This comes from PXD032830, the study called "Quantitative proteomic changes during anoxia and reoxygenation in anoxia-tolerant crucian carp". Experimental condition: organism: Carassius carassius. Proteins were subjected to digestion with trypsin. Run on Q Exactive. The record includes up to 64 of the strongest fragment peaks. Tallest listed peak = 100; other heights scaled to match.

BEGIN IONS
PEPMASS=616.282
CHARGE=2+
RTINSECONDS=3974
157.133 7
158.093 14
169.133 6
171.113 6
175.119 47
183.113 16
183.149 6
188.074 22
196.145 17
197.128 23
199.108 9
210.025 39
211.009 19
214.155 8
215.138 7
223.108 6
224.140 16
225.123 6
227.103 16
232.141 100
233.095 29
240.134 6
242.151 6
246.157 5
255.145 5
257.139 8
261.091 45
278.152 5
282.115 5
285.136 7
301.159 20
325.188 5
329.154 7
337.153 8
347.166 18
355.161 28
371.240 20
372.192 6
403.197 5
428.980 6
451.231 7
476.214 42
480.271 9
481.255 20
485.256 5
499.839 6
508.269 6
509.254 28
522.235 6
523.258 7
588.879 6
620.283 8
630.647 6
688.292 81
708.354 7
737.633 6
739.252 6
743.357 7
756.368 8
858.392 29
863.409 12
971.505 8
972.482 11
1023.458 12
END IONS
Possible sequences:
#1 MEIGLPDEN[Deamidated]GR (99%)
Intensity explained: 44%; Bonds covered: 7 of 10; Residues whose order the peaks leave open: M1-E2, G4-L5, P6-D7
Fragment matches: 175.12 (y1); 232.14 (y2); 347.17 (y3); 476.21 (y4); 688.29 (y6); 858.39 (y8); 261.09 (b2); 756.37 (b7); 158.09 (y1-NH3); 329.15 (y3-H2O); 233.10 (a2); 171.11 (int(IG))